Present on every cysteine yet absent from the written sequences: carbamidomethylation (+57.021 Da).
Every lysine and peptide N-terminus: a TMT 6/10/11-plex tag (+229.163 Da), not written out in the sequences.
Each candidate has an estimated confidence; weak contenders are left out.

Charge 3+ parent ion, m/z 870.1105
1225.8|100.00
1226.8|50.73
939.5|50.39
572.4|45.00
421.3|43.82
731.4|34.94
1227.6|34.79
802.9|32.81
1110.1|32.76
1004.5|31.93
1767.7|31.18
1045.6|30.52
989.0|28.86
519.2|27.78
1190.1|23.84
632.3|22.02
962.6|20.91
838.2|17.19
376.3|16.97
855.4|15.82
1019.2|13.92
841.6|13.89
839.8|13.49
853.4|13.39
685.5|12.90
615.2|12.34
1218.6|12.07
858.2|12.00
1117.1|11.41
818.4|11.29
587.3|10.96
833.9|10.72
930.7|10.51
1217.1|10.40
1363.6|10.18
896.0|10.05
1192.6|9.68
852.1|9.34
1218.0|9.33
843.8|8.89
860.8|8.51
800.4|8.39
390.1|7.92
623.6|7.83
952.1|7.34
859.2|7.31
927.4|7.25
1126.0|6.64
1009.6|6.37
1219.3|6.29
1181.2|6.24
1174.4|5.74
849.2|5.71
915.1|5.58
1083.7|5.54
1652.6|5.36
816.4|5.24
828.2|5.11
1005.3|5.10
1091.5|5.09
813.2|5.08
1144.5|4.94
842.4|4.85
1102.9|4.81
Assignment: CELVSGESTGNCEDRLPVK
Confidence: secure
Mods: only the fixed ones; Elemental formula: C102[13C]8H184N28[15N]2O38S2; Error: +2.2 ppm; Explained intensity: 56%; Backbone bonds with an ion: 14 of 18; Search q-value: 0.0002; Protein: Nucleosome-remodeling factor subunit BPTF (BPTF, Q12830); Species: Homo sapiens; Measured neutral mass: 2607.310 Da; Stretches of unproven order: G6-E7, G10-N11, C12-E13, P17-V18
Explained peaks: 376.3 [y1+], 572.4 [y3+], 685.5 [y4+], 841.6 [y5+], 421.3 [y5++], 623.6 [y8++], 802.9 [y12++], 896.0 [y14++], 939.5 [y15++], 989.0 [y16++], 1045.6 [y17++], 1110.1 [y18++], 390.1 [b1+], 519.2 [b2+], 632.3 [b3+], 731.4 [b4+], 818.4 [b5+], 1004.5 [b7+], 1091.5 [b8+], 1192.6 [b9+], 1363.6 [b11+], 1652.6 [b13+], 1767.7 [b14+], 962.6 [b15++], 1019.2 [b16++], 1117.1 [b18++], 615.2 [b3-NH3+], 800.4 [b5-H2O+], 842.4 [y5+ isotope], 1005.3 [b7+ isotope]

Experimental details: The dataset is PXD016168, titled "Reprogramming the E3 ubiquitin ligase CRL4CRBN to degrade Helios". Sample: Homo sapiens. Sample details: run type: fraction series; strain: Jurkat; material: cells; health: T-cell acute lymphoblastic leukemia cell line; time: 4 hours; tmt channels: vehicle (DMSO) x3, ALV1 1 µM, ALV2 1 µM; fraction: 7. The digestion used trypsin. Acquisition details: instrument Orbitrap Fusion Lumos, fragmentation CID. The fragment scans are low resolution (about ±0.5 m/z).